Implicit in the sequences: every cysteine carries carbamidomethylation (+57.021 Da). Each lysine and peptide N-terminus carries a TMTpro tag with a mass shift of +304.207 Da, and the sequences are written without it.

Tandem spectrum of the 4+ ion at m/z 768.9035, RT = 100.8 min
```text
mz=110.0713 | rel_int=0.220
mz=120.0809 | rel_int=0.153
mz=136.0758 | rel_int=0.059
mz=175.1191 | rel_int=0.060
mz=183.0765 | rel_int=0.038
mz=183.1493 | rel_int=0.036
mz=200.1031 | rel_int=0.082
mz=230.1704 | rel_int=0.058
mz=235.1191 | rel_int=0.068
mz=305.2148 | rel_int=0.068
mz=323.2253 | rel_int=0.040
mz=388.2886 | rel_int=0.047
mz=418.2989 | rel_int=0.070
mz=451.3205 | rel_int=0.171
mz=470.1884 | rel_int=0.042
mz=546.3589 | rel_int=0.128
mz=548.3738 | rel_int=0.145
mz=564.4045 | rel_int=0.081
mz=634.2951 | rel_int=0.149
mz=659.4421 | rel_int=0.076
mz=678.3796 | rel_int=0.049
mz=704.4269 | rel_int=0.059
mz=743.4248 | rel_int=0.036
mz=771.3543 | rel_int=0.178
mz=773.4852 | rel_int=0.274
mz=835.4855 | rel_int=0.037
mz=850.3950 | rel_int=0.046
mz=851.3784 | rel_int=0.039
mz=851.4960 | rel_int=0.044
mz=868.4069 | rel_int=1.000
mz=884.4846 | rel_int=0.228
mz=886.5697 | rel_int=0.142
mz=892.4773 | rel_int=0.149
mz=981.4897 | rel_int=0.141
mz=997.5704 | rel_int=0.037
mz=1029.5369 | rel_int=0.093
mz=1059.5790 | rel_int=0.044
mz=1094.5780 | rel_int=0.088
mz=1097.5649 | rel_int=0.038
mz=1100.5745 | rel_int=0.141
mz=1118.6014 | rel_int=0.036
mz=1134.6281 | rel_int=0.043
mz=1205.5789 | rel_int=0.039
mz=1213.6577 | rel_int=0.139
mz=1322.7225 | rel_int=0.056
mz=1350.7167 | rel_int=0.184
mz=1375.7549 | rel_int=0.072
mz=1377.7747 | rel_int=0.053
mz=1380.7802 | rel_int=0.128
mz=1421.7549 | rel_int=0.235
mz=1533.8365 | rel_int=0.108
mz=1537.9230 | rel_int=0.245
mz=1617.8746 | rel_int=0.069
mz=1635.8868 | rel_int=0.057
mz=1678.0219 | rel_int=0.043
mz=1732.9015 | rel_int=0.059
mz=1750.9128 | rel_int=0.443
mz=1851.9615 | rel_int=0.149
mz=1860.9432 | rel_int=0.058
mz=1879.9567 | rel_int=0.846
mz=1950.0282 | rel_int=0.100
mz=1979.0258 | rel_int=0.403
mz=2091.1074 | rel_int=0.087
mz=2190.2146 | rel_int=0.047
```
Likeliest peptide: MEIVDHALHALTDEVIIPHSGWER (99%)
PTMs: only the fixed ones | Monoisotopic mass: 3071.5823 Da | Mass error: +0.8 ppm | Intensity explained: 61% | Cleavages seen: 16 of 23 | Source protein: Catenin delta 1 (Ctnnd1, A0ABK0LIE1) | Residues: 487-510 | Protein's organism: Rattus norvegicus | Neutral mass: 3071.585 Da | Order not shown by the fragments: M1-I3, V4-D5, L11-T12, S20-E23
Peak assignments:
mz,ion
110.0713,immonium H
175.1191,y1
235.1191,int PH
305.2148,cleaved tag
634.2951,y5
678.3796,b3
771.3543,y6
850.3950,y7-H2O
851.3784,y7-NH3
868.4069,y7
892.4773,b5
981.4897,y8
1029.5369,b6
1094.5780,y9
1100.5745,b7
1213.6577,b8
1322.7225,a9
1350.7167,b9
1421.7549,b10
1617.8746,b12-H2O
1635.8868,b12
1732.9015,b13-H2O
1750.9128,b13
1851.9615,a14
1879.9567,b14
1979.0258,b15

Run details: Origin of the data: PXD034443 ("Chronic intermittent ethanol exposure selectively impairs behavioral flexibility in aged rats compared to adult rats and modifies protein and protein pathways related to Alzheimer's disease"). Sample origin: Rattus norvegicus. The sample: material: hippocampus; time: young adult (8 weeks old at start); tmt mix: ethanol gavage and water gavage rats; fraction: 5. For digestion, trypsin was used. What were the spectra measured on? Q Exactive HF.